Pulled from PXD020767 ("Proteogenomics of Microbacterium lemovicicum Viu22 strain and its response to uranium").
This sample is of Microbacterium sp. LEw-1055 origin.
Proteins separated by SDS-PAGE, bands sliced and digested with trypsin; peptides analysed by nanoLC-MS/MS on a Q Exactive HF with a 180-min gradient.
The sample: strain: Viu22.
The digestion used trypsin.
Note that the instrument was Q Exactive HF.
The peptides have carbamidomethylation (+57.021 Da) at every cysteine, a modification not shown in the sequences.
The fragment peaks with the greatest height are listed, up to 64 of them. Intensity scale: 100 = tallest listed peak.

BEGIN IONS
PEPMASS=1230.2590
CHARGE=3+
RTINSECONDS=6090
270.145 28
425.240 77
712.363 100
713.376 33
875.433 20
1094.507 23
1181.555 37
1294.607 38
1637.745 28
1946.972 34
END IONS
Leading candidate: STVSSDKTMELDGVEYPVIDVEISSASHPFYTGK
Est. probability: 60%
Measured neutral mass: 3687.755 Da
Marked peaks: 712.363 y6, 1094.507 y10, 1181.555 y11, 1946.972 y18, 270.145 b3-H2O, 425.240 int. PVID